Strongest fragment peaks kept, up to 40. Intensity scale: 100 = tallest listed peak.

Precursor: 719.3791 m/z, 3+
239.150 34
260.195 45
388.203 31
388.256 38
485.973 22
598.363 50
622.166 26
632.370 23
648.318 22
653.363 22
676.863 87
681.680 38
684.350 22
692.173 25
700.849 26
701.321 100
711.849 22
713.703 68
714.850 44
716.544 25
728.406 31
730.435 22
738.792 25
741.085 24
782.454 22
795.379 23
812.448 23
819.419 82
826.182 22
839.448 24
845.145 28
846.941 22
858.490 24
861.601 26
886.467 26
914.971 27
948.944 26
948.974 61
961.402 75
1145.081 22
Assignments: 260.195 is y2; 388.203 is MQK internal; 388.256 is y3; 598.363 is y11++; 632.370 is y5; 701.321 is b7; 713.703 is parent-NH3+++; 728.406 is y13++; 819.419 is b16++; 948.974 is b18++; 961.402 is b9
Plausible peptides:
#1 RSGDLGDMEPLKGAPLMQKI (0.90)
Modifications: none | Formula: C92H158N26O29S2 | Monoisotopic mass: 2155.1129 Da | Intensity explained: 43% | Backbone bonds with an ion: 6 of 19 | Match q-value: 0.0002 | From protein: Catenin delta-1 (Ctnnd1, P30999) | Residues: 919-938 | Protein's organism: Mus musculus | Precursor neutral mass: 2155.115 Da | Order taken from the database: R1-D7, M8-E9, P10-P15, K19-I20

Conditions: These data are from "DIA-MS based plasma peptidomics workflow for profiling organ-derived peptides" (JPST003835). Species sampled: Mus musculus. Sample conditions: material: kidney; extract: endogenous peptide extract. Prep note: protease digestion skipped. Note that the instrument was timsTOF HT.